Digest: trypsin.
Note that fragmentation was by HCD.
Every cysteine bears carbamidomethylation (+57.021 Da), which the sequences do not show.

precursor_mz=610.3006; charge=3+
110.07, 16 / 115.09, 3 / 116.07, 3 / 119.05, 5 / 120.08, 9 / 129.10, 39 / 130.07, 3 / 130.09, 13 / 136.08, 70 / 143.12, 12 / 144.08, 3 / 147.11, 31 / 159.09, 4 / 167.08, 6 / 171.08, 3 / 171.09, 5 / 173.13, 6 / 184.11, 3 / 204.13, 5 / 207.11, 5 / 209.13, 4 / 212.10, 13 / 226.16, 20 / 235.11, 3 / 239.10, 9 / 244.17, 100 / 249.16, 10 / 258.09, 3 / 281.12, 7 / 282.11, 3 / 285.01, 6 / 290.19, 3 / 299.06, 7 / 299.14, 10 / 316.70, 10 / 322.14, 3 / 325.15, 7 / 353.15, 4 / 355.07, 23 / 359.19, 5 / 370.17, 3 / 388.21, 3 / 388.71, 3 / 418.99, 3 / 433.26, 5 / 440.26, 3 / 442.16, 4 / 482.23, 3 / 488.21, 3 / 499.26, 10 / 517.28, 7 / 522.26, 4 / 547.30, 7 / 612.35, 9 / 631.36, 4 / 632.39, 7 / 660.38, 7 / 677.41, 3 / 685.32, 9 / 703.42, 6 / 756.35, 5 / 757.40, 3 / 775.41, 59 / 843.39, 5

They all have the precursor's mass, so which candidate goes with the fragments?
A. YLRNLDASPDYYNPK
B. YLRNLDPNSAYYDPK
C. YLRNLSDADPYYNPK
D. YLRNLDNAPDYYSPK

B = YLRNLDPNSAYYDPK. Per candidate, the matched b and y ions number 7 for A, 12 for B, 5 for C and 7 for D.

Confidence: 0.99
Ions assigned:
- y1-H2O, 129.10
- y1-NH3, 130.09
- Y immonium, 136.08
- y1, 147.11
- y3-H2O²⁺, 171.09
- internal-PN-CO, 184.11
- internal-AY-CO, 207.11
- internal-PN, 212.10
- y2-H2O, 226.16
- internal-AY, 235.11
- y2, 244.17
- a2, 249.16
- internal-PNS-H2O, 281.12
- internal-PNS, 299.14
- internal-SAY, 322.14
- y3, 359.19
- y6-NH3²⁺, 370.17
- b6²⁺, 388.21
- b3, 433.26
- internal-YYD, 442.16
- internal-RNLD, 499.26
- y4, 522.26
- b4, 547.30
- a5, 632.39
- b5, 660.38
- y5, 685.32
- y6, 756.35
- b6-H2O, 757.40
- b6, 775.41
- y7, 843.39